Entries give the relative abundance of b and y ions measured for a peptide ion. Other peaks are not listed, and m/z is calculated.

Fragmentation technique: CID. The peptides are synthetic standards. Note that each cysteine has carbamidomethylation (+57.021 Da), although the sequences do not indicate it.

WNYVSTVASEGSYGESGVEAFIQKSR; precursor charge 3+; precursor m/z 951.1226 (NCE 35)
m=301.130 i=5 b2
m=464.193 i=8 b3
m=518.305 i=4 y4
m=563.261 i=5 b4
m=611.333 i=2 y11^2
m=631.389 i=1 y5
m=650.293 i=1 b5
m=704.365 i=4 y13^2
m=751.341 i=2 b6
m=778.457 i=2 y6
m=785.897 i=5 y14^2
m=829.413 i=8 y15^2
m=849.494 i=3 y7
m=850.409 i=6 b7
m=857.923 i=30 y16^2
m=921.446 i=4 b8
m=922.445 i=22 y17^2
m=965.961 i=29 y18^2
m=978.537 i=2 y8
m=1001.479 i=100 y19^2
m=1051.013 i=25 y20^2
m=1077.605 i=3 y9
m=1101.537 i=24 y21^2
m=1134.627 i=2 y10
m=1137.521 i=3 b10
m=1145.053 i=97 y22^2
m=1194.543 i=44 b11
m=1221.659 i=2 y11
m=1276.119 i=43 y24^2
m=1281.575 i=1 b12
m=1333.141 i=2 y25^2
m=1339.125 i=2 b25^2

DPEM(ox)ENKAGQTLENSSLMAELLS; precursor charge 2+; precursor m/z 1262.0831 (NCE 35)
m=489.165 i=1 b4
m=532.298 i=1 y5
m=618.208 i=3 b5
m=663.338 i=2 y6
m=665.801 i=1 b12^2
m=730.322 i=2 b13^2
m=732.250 i=6 b6
m=776.422 i=3 y7
m=787.344 i=1 b14^2
m=830.860 i=1 b15^2
m=860.345 i=10 b7
m=863.454 i=2 y8
m=874.376 i=1 b16^2
m=896.461 i=2 y17^2
m=930.918 i=7 b17^2
m=931.383 i=14 b8
m=950.486 i=2 y9
m=953.483 i=3 y18^2
m=988.404 i=5 b9
m=996.438 i=6 b18^2
m=1018.004 i=1 y19^2
m=1031.956 i=7 b19^2
m=1064.529 i=6 y10
m=1091.522 i=5 y20^2
m=1096.478 i=23 b20^2
m=1116.463 i=17 b10
m=1153.020 i=54 b21^2
m=1156.043 i=5 y21^2
m=1193.572 i=7 y11
m=1204.570 i=10 y22^2
m=1209.562 i=100 b22^2
m=1217.510 i=13 b11
m=1306.656 i=2 y12
m=1330.594 i=19 b12
m=1407.704 i=3 y13
m=1459.637 i=17 b13
m=1535.762 i=1 y14
m=1573.680 i=8 b14
m=1592.784 i=5 y15
m=1660.712 i=8 b15
m=1663.821 i=5 y16
m=1747.744 i=4 b16
m=1791.916 i=3 y17
m=1860.828 i=13 b17
m=1905.959 i=2 y18
m=1991.869 i=7 b18

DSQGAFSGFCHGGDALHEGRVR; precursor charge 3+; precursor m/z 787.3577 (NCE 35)
m=244.159 i=1 y4^2
m=308.680 i=2 y5^2
m=331.125 i=2 b3
m=377.209 i=1 y6^2
m=388.146 i=3 b4
m=430.288 i=2 y3
m=433.751 i=2 y7^2
m=459.183 i=3 b5
m=469.270 i=16 y8^2
m=487.310 i=3 y4
m=526.783 i=2 y9^2
m=555.294 i=3 y10^2
m=583.805 i=8 y11^2
m=597.735 i=3 b11^2
m=606.252 i=5 b6
m=616.353 i=4 y5
m=626.246 i=4 b12^2
m=652.334 i=10 y12^2
m=654.757 i=3 b13^2
m=693.284 i=7 b7
m=712.270 i=6 b14^2
m=732.350 i=16 y13^2
m=747.789 i=7 b15^2
m=750.305 i=9 b8
m=753.411 i=8 y6
m=804.331 i=2 b16^2
m=805.884 i=5 y14^2
m=834.395 i=45 y15^2
m=866.495 i=2 y7
m=872.860 i=1 b17^2
m=877.911 i=69 y16^2
m=897.374 i=4 b9
m=937.533 i=11 y8
m=951.445 i=100 y17^2
m=965.892 i=4 b19^2
m=986.963 i=34 y18^2
m=1015.474 i=95 y19^2
m=1043.943 i=4 b20^2
m=1052.560 i=2 y9
m=1057.404 i=5 b10
m=1079.503 i=4 y20^2
m=1093.477 i=7 b21^2
m=1194.463 i=2 b11
m=1251.485 i=1 b12
m=1308.506 i=1 b13
m=1423.533 i=4 b14

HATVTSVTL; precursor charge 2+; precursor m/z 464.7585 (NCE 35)
m=233.150 i=34 y2
m=332.218 i=1 y3
m=348.687 i=9 b7^2
m=399.211 i=100 b8^2
m=409.219 i=2 b4
m=419.250 i=3 y4
m=510.267 i=3 b5
m=520.298 i=1 y5
m=597.299 i=3 b6
m=696.367 i=56 b7
m=797.415 i=17 b8

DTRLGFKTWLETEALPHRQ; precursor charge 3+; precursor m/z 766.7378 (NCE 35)
m=243.637 i=4 b4^2
m=303.178 i=5 y2
m=373.183 i=7 b3
m=425.730 i=1 y7^2
m=440.236 i=5 y3
m=460.253 i=5 b8^2
m=476.254 i=2 y8^2
m=486.267 i=6 b4
m=537.289 i=100 y4
m=540.775 i=4 y9^2
m=543.289 i=9 b5
m=553.293 i=5 b9^2
m=597.317 i=5 y10^2
m=609.835 i=6 b10^2
m=650.373 i=32 y5
m=674.356 i=16 b11^2
m=690.357 i=22 b6
m=721.410 i=37 y6
m=724.880 i=11 b12^2
m=740.881 i=15 y12^2
m=789.402 i=11 b13^2
m=818.452 i=10 b7
m=824.920 i=20 b14^2
m=850.453 i=17 y7
m=878.462 i=6 y14^2
m=881.462 i=27 b15^2
m=906.973 i=5 y15^2
m=919.500 i=9 b8
m=929.989 i=7 b16^2
m=951.501 i=21 y8
m=963.515 i=32 y16^2
m=998.518 i=20 b17^2
m=1041.566 i=5 y17^2
m=1076.568 i=98 b18^2
m=1080.543 i=17 y9
m=1105.579 i=2 b9
m=1193.627 i=5 y10
m=1218.663 i=4 b10
m=1347.706 i=2 b11

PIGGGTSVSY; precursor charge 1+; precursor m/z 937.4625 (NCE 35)
m=325.187 i=7 b4
m=368.182 i=2 y3
m=382.208 i=10 b5
m=455.214 i=12 y4
m=483.256 i=38 b6
m=556.261 i=10 y5
m=570.288 i=31 b7
m=613.283 i=5 y6
m=669.357 i=100 b8
m=670.304 i=12 y7
m=727.326 i=67 y8
m=756.389 i=93 b9
m=840.410 i=7 y9

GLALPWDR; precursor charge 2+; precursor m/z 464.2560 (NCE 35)
m=171.113 i=7 b2
m=242.150 i=21 b3
m=287.143 i=3 y4^2
m=343.685 i=4 y5^2
m=355.234 i=54 b4
m=379.203 i=4 y6^2
m=452.287 i=1 b5
m=476.225 i=1 y3
m=573.278 i=100 y4
m=686.362 i=13 y5
m=757.399 i=19 y6

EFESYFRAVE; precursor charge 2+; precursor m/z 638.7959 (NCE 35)
m=247.129 i=4 y2
m=277.118 i=4 b2
m=318.166 i=2 y3
m=392.703 i=2 y6^2
m=406.161 i=3 b3
m=436.219 i=1 y7^2
m=474.267 i=14 y4
m=480.217 i=3 b7^2
m=493.193 i=3 b4
m=500.740 i=4 y8^2
m=515.735 i=9 b8^2
m=565.269 i=58 b9^2
m=574.275 i=5 y9^2
m=621.336 i=100 y5
m=656.256 i=5 b5
m=784.399 i=12 y6
m=803.325 i=5 b6
m=871.431 i=12 y7
m=959.426 i=5 b7
m=1000.473 i=6 y8
m=1030.463 i=12 b8
m=1129.531 i=17 b9

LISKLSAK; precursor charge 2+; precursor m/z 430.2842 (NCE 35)
m=147.113 i=3 y1
m=218.150 i=1 y2
m=227.175 i=14 b2
m=305.182 i=3 y3
m=314.207 i=2 b3
m=317.200 i=8 y6^2
m=357.231 i=2 b7^2
m=373.742 i=11 y7^2
m=418.266 i=15 y4
m=546.361 i=6 y5
m=555.386 i=1 b5
m=633.393 i=100 y6
m=642.419 i=1 b6
m=713.456 i=5 b7
m=746.477 i=7 y7